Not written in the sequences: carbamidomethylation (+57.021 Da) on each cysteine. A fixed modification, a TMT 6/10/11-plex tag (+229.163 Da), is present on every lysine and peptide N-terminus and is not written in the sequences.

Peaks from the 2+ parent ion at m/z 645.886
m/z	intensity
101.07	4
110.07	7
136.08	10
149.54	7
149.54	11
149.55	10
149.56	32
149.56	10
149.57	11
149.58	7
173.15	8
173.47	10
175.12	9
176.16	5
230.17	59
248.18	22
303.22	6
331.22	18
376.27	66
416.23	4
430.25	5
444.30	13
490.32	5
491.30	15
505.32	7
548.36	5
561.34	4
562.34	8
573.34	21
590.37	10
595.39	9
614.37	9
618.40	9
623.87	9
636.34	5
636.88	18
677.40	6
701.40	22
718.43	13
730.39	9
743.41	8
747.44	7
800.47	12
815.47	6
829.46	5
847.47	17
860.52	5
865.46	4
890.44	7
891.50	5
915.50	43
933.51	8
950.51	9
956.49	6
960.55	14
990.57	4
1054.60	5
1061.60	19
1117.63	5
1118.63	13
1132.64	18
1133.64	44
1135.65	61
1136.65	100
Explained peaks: 230.17 (whole tag) | 376.27 (y1) | 416.23 (b2) | 491.30 (y2) | 614.37 (b4) | 636.88 (precursor-18^2) | 677.40 (y4) | 800.47 (b6) | 915.50 (b7) | 990.57 (y7)
Proposed peptide: AN(+0.98)VVVSDK
Probability correct: 0.50
Lower-ranked matches: AN(+0.98)VVSVDK [0.30]
Precursor neutral mass: 1289.757 Da

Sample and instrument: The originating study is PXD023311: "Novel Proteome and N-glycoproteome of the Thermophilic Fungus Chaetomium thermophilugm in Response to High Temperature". The sample material stems from Thermochaetoides thermophila. Experimental condition: strain: CGMCC 3.17990; material: mycelium; medium: CCM medium; time: 3 days growth; temperature: 30, 50 and 55 °C mixed in one TMT set; fraction: 11. Digested with trypsin. Instrument: Q Exactive Plus; fragmentation: HCD.